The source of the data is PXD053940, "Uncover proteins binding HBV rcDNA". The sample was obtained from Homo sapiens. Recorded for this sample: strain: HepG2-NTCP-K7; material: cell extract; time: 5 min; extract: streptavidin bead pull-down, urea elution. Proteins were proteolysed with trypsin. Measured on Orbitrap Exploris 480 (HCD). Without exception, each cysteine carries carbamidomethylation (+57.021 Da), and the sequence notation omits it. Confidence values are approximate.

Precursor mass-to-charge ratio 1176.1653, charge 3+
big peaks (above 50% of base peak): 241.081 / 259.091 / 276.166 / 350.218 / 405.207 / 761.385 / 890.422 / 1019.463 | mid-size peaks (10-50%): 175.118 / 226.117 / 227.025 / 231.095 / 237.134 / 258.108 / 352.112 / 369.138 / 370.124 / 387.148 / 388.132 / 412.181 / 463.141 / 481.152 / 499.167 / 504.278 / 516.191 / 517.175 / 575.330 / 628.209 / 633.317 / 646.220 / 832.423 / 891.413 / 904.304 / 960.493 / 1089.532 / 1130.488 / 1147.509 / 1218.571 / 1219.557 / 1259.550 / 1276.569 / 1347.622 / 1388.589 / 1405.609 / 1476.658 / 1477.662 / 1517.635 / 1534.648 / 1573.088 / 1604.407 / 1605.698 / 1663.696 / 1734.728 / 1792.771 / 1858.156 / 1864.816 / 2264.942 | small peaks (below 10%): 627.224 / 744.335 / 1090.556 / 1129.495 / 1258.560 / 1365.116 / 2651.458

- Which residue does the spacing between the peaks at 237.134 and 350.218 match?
  The residue matching the gap of 113.084 is leucine or isoleucine (L/I), residue mass 113.084.

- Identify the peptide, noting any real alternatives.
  {"VHIPQGEAQEEEEEEEEEEEQEEQEVETR": "firm, 99%"}

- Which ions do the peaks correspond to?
  y1 175.118
internal PQ 226.117
internal ET 231.095
b2 237.134
internal EE-18 241.081
internal QE 258.108
internal EE 259.091
y2 276.166
b3 350.218
internal QEE-18 369.138
internal EEE-18 370.124
internal QEE 387.148
internal EEE 388.132
y3 405.207
internal PQGE 412.181
y4 504.278
internal QEEE 516.191
internal EEEE 517.175
b5 575.330
y5 633.317
b7 761.385
b8 832.423
y7 890.422
b9 960.493
y8 1019.463
b10 1089.532
y9-18 1129.495
y9-17 1130.488
y9 1147.509
b11 1218.571
y10-18 1258.560
y10-17 1259.550
y10 1276.569
b12 1347.622
y11-17 1388.589
y11 1405.609
b13 1476.658
b13 isotope 1477.662
y12-17 1517.635
y12 1534.648
b14 1605.698
y13 1663.696
b15 1734.728

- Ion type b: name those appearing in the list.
  b2, b3, b5, b7, b8, b9, b10, b11, b12, b13, b14 and b15.